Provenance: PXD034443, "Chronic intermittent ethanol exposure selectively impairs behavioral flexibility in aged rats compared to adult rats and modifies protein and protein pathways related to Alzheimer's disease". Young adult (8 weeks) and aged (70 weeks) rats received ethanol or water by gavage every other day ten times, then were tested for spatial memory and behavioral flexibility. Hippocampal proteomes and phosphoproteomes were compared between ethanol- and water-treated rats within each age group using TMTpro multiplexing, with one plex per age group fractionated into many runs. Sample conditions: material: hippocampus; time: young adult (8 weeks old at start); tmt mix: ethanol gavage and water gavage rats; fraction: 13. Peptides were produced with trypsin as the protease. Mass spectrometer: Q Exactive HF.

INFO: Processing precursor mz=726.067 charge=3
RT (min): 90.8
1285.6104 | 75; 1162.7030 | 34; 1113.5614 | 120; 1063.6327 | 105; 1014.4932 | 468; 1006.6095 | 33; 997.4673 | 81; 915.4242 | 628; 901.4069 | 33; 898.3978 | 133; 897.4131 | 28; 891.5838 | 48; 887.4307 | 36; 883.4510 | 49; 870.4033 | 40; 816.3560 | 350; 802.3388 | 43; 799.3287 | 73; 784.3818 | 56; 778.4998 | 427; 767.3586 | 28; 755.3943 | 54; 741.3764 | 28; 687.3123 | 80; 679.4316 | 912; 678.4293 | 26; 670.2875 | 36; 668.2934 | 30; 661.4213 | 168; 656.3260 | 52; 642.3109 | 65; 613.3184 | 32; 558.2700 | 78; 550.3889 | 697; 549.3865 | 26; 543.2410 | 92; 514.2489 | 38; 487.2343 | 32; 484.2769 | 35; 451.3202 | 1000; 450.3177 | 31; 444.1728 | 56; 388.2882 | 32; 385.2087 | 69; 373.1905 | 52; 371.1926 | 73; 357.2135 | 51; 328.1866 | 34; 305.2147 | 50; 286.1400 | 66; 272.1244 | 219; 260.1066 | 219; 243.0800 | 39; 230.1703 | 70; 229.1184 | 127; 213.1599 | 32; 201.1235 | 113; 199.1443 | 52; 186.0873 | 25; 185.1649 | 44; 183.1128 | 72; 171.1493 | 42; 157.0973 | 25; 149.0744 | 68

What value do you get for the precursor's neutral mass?
That works out to 2175.179 Da: (m/z − 1.00728) × 3.

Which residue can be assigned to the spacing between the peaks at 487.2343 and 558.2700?
Between the peaks lies a gap of 71.0357, matching alanine (A), for which the residue mass is 71.0371.

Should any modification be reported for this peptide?
Yes. Modification entry: a TMTpro tag on K17.

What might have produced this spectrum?
MQINAEEVVVGDLVEVK(+304.21) (almost certain)

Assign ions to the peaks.
451.3202 = y1, 679.4316 = y3, 550.3889 = y2, 915.4242 = b8, 1014.4932 = b9, 778.4998 = y4, 816.3560 = b7, 260.1066 = b2, 272.1244 = internal VGD, 661.4213 = y3-H2O, 898.3978 = b8-NH3, 229.1184 = internal EV, 1113.5614 = b10, 201.1235 = internal EV-CO, 1063.6327 = y7, 997.4673 = b9-NH3, 687.3123 = b6, 558.2700 = b5, 1285.6104 = b12, 799.3287 = b7-NH3, 371.1926 = internal VVGD, 385.2087 = internal VGDL, 286.1400 = internal GDL, 444.1728 = internal NAEE, 199.1443 = internal VV, 373.1905 = b3, 305.2147 = tag ion, 891.5838 = y5, 185.1649 = internal LV-CO, 171.1493 = internal VV-CO, 243.0800 = b2-NH3, 670.2875 = b6-NH3, 887.4307 = a8, 328.1866 = internal EVV, 1162.7030 = y8, 1006.6095 = y6, 487.2343 = b4, 213.1599 = internal LV, 897.4131 = b8-H2O, 186.0873 = internal NA, 157.0973 = internal VG

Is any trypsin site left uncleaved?
Missed sites: 0.